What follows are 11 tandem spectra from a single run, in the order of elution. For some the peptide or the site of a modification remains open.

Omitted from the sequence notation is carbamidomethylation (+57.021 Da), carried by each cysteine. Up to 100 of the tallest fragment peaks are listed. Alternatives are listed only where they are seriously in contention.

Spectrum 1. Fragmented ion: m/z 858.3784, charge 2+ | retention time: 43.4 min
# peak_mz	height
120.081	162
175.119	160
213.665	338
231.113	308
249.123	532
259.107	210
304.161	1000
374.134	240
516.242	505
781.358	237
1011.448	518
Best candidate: EFDAEITEQHPDER
Probability: 90%
Mods: none; Chemical formula: C72H106N20O29; Theoretical neutral mass: 1714.7435 Da; Intensity explained: 85%; Bond coverage: 5 of 13; Order taken from the database: E1-I6, T7-E8, Q9-H10, P11-D12
Assigned peaks: y_1+ at 175.119, y_2+ at 304.161, y_4+ at 516.242, y_6+ at 781.358, y_8+ at 1011.448, b_2-H2O+ at 259.107, b_3-H2O+ at 374.134, a_2+ at 249.123, imm(F) at 120.081

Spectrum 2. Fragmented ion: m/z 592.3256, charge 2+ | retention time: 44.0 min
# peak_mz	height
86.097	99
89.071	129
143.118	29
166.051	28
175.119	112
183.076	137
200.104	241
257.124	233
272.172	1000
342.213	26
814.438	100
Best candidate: AQGIGATVVDPR
Probability: 90%
Mods: none; Chemical formula: C50H86N16O17; Theoretical neutral mass: 1182.6357 Da; Intensity explained: 90%; Bond coverage: 5 of 11; Order taken from the database: A1-Q2, G5-D10
Assigned peaks: y_1+ at 175.119, y_2+ at 272.172, y_8+ at 814.438, b_2+ at 200.104, b_3+ at 257.124, b_2-NH3+ at 183.076, imm(L/I) at 86.097

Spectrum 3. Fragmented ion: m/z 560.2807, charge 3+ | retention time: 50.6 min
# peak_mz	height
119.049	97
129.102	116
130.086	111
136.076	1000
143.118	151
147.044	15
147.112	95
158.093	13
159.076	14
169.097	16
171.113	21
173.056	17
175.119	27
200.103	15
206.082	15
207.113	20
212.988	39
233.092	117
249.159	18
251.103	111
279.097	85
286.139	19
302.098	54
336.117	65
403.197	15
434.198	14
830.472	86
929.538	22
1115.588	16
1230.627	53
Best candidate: YDGIDGEVPRTESLK
Probability: 99%
Mods: none; Chemical formula: C72H115N19O27; Theoretical neutral mass: 1677.8210 Da; Intensity explained: 82%; Bond coverage: 6 of 14; Order taken from the database: Y1-D2, D5-E7, P9-L14
Assigned peaks: y_1+ at 147.112, y_7+ at 830.472, y_8+ at 929.538, y_11+ at 1230.627, b_2+ at 279.097, b_3+ at 336.117, y_1-H2O+ at 129.102, y_1-NH3+ at 130.086, a_2+ at 251.103, int. GI-CO at 143.118, int. GI at 171.113, int. DG at 173.056, int. DGI at 286.139, int. DGE at 302.098, imm(Y) at 136.076

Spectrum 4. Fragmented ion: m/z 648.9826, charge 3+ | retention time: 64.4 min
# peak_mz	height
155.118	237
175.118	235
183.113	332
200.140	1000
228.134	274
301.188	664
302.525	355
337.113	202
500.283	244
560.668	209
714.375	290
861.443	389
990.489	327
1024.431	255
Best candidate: NLEENQQVEFDVAQGPK
Probability: 90%
Mods: none; Chemical formula: C83H129N23O31; Theoretical neutral mass: 1943.9225 Da; Intensity explained: 64%; Bond coverage: 6 of 16; Order taken from the database: N1-L2, E3-V8, D11-V12, A13-Q14, G15-K17
Assigned peaks: y_3+ at 301.188, y_5+ at 500.283, y_7+ at 714.375, y_8+ at 861.443, y_9+ at 990.489, b_2+ at 228.134, a_2+ at 200.140

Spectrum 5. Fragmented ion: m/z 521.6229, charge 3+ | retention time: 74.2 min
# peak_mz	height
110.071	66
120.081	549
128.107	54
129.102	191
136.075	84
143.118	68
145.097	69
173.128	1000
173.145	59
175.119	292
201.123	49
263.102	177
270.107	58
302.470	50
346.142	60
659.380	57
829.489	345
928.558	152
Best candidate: TVFDTAVGLENLKR
Probability: 90%
Mods: none; Chemical formula: C69H115N19O22; Theoretical neutral mass: 1561.8464 Da; Intensity explained: 78%; Bond coverage: 5 of 13; Order taken from the database: T1-V2, F3-A6, G8-L9, E10-K13
Assigned peaks: y_1+ at 175.119, y_5+ at 659.380, y_7+ at 829.489, y_8+ at 928.558, b_2+ at 201.123, a_2+ at 173.128, int. FD at 263.102, imm(F) at 120.081

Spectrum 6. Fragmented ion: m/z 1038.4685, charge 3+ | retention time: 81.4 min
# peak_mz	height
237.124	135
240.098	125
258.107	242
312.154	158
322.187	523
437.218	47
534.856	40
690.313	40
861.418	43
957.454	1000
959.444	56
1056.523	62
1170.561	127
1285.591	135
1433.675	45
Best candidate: SSTYGQDGPVPVDSAGYFDNVPGGTAHDFR
Probability: 60%
Assigned peaks: y_2+ at 322.187, y_3+ at 437.218, y_9+ at 957.454, y_10+ at 1056.523, y_11+ at 1170.561, y_12+ at 1285.591, b_3-H2O+ at 258.107, int. PVD at 312.154

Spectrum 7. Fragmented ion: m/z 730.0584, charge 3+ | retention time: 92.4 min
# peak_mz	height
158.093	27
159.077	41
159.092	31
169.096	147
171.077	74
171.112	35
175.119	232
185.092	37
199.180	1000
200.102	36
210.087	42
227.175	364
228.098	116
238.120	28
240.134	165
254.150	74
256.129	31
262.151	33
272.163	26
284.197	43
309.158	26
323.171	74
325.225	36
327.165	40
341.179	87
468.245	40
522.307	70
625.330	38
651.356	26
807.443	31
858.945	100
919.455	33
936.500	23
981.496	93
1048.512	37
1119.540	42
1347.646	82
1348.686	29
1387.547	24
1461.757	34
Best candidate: ILGTSPAAIDLAEERELFSR
Probability: 99%
Mods: none; Chemical formula: C96H158N26O32; Theoretical neutral mass: 2187.1535 Da; Intensity explained: 83%; Bond coverage: 10 of 19; Order taken from the database: T4-S5, P6-D10, L11-E13, L17-F18
Assigned peaks: y_1+ at 175.119, y_2+ at 262.151, y_4+ at 522.307, y_5+ at 651.356, y_6+ at 807.443, y_7+ at 936.500, y_10++ at 625.330, y_15++ at 858.945, y_18++ at 981.496, b_2+ at 227.175, b_3+ at 284.197, y_1-NH3+ at 158.093, y_7-NH3+ at 919.455, y_8-NH3+ at 1048.512, y_9-NH3+ at 1119.540, y_11-NH3+ at 1347.646, a_2+ at 199.180, int. GT at 159.077, int. PA at 169.096, int. LG at 171.112, int. SP at 185.092, int. SPA-H2O at 238.120, int. PAA at 240.134, int. LGT-H2O at 254.150, int. SPA at 256.129, int. LGT at 272.163, int. SPAA at 327.165, int. PAAID at 468.245

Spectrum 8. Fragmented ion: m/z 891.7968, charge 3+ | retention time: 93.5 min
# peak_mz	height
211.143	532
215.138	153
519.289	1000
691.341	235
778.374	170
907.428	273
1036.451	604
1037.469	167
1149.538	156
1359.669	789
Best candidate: KWLETAGVNTLTPLIEESGDGTVSR
Probability: 90%
Mods: none; Chemical formula: C116H189N31O41; Theoretical neutral mass: 2672.3657 Da; Intensity explained: 96%; Bond coverage: 7 of 24; Order taken from the database: K1-T12, P13-L14, G19-D20, G21-R25
Assigned peaks: y_5+ at 519.289, y_7+ at 691.341, y_8+ at 778.374, y_9+ at 907.428, y_10+ at 1036.451, y_11+ at 1149.538, y_13+ at 1359.669, int. PL at 211.143, int. TL at 215.138

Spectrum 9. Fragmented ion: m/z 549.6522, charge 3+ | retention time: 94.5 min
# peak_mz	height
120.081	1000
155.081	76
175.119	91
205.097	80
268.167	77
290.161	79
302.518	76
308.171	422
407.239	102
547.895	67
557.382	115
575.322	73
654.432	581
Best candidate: GIHVPAVFGDPGLLVR
Probability: 90%
Mods: none; Chemical formula: C77H123N21O19; Theoretical neutral mass: 1645.9304 Da; Intensity explained: 95%; Bond coverage: 6 of 15; Order taken from the database: G1-H3, P5-A6, V7-D10, G12-V15
Assigned peaks: y_1+ at 175.119, y_5+ at 557.382, y_6+ at 654.432, b_3+ at 308.171, b_4+ at 407.239, b_6+ at 575.322, b_3-H2O+ at 290.161, int. PG at 155.081, int. FG at 205.097, int. VPA at 268.167, imm(F) at 120.081

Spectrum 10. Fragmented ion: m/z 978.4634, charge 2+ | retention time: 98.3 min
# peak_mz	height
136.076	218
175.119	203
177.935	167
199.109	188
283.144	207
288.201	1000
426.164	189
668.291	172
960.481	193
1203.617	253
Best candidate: FYDPTEGSVTLDDIDLR
Probability: 90%
Mods: none; Chemical formula: C86H130N20O32; Theoretical neutral mass: 1954.9160 Da; Intensity explained: 74%; Bond coverage: 4 of 16; Order taken from the database: F1-D3, P4-E6, G7-D15
Assigned peaks: y_1+ at 175.119, y_2+ at 288.201, y_11+ at 1203.617, b_3+ at 426.164, a_2+ at 283.144, imm(Y) at 136.076

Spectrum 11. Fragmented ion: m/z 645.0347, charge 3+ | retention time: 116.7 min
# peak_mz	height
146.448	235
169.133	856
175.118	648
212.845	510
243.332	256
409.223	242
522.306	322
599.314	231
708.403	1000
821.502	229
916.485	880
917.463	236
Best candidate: IAREEIFGPVLSVLSFR
Probability: 90%
Mods: none; Chemical formula: C90H145N23O24; Theoretical neutral mass: 1932.0833 Da; Intensity explained: 63%; Bond coverage: 7 of 16; Order taken from the database: I1-E5, I6-G8, P9-V10, S12-V13, S15-F16
Assigned peaks: y_1+ at 175.118, y_3+ at 409.223, y_4+ at 522.306, y_6+ at 708.403, y_7+ at 821.502, b_5+ at 599.314, b_8+ at 916.485

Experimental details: The sample was sourced from Microbacterium sp. LEw-1055. The sample: strain: Viu22. The proteins had been digested by trypsin. For these measurements the instrument was Q Exactive HF.